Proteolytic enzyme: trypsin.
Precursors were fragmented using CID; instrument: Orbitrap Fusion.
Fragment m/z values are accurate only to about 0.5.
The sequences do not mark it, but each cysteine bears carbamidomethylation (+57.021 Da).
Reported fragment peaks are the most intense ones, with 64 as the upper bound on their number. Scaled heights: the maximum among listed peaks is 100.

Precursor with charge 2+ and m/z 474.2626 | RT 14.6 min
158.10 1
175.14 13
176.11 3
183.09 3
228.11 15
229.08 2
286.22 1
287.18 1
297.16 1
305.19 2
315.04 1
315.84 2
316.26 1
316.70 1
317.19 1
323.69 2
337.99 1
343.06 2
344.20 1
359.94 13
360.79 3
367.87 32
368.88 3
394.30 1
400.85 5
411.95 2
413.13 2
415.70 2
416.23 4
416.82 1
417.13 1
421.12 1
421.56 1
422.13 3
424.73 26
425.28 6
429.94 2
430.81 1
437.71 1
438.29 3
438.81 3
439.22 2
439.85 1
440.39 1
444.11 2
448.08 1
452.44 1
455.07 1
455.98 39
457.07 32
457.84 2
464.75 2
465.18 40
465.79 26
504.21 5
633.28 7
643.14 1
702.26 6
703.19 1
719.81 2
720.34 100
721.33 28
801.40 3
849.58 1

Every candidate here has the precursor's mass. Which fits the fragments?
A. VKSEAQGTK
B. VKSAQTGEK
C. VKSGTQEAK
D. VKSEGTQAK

VKSEAQGTK, listed as A. Matched fragment ions of the b and y series: 13 for A, 9 for B, 9 for C and 11 for D.

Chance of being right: 99%
What each peak is: {"228.11": "b2", "305.19": "y3", "424.73": "y8 2+", "444.11": "b4", "465.18": "p-H2O 2+", "504.21": "y5", "633.28": "y6", "702.26": "y7-H2O", "703.19": "y7-H2O isotope", "720.34": "y7", "721.33": "y7 isotope", "801.40": "b8"}